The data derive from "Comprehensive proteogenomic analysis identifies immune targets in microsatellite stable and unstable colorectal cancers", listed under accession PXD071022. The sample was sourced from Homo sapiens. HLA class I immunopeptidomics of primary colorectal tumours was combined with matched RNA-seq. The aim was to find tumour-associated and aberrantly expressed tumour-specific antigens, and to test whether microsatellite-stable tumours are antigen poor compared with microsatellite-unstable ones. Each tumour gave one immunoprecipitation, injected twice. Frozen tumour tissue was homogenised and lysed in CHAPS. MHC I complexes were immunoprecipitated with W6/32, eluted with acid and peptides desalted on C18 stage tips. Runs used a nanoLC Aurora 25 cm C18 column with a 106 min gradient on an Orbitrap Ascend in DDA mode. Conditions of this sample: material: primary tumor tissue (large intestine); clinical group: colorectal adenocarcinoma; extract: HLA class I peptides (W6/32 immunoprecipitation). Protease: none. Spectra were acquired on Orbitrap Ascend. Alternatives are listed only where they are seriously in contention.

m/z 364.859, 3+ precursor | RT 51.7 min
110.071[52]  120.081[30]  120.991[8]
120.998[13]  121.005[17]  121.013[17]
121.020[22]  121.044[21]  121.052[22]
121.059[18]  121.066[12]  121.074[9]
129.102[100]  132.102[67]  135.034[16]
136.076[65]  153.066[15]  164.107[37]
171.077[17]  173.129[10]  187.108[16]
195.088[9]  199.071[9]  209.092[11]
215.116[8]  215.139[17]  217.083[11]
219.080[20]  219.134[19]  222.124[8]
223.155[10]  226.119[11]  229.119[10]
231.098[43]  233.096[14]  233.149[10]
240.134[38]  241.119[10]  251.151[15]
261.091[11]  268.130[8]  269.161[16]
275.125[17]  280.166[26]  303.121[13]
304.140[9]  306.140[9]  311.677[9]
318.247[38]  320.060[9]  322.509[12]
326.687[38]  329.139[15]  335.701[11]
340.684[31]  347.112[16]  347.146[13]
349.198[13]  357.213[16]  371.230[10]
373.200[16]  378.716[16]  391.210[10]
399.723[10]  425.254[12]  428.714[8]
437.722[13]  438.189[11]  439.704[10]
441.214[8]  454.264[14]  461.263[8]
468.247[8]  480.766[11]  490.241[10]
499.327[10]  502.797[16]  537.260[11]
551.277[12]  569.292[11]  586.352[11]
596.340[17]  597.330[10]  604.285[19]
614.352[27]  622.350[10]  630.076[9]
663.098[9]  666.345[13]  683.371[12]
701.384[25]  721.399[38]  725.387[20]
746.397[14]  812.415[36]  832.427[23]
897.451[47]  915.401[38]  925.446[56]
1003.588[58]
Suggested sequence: KEKIDMESL (confidence 90%)
Formula: C46H81N11O17S
Source protein: SEC23-interacting protein (SEC23IP, Q9Y6Y8)
Position in protein: 667-675
Stretches of unproven order: K1-I4
Explained peaks: 132.102: y1 | 219.134: y2 | 499.327: b4 | 614.352: b5 | 373.200: b6++ | 437.722: b7++ | 240.134: b2-H2O | 241.119: b2-NH3 | 596.340: b5-H2O | 597.330: b5-NH3 | 428.714: b7-H2O++